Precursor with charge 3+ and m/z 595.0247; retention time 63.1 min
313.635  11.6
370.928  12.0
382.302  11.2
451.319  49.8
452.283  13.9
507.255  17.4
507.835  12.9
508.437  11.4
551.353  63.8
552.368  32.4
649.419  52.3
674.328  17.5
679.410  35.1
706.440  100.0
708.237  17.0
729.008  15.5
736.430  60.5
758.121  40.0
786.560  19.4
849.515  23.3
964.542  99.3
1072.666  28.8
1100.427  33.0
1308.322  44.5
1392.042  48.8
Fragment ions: y1 +K(tmtpro) 451.319, y2 +T 552.368, y3 +P 649.419, y4 +G 706.440, b1 +(tmtpro)-F 452.283, b2 +V 551.353, b3 +Q 679.410, b4 +G 736.430, b5 +L 849.515, b6 +D 964.542
Proposed peptide: (tmtpro)-FVQGLDIGPTK(tmtpro) [99%]
Mods: a TMTpro tag on the N-terminus and a TMTpro tag on K11
Calculated monoisotopic mass: 1782.0537 Da
Error: -0.8 ppm
Backbone bonds with an ion: 10 of 10
Protein: Integrin alpha-2 (ITGA2, P17301)
Residues: 198-208
Stretches of unproven order: none

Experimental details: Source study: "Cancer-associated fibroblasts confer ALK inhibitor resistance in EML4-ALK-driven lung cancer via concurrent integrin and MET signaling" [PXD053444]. Taxon: Homo sapiens. Proteins were subjected to digestion with trypsin. Analysis was carried out on Q Exactive.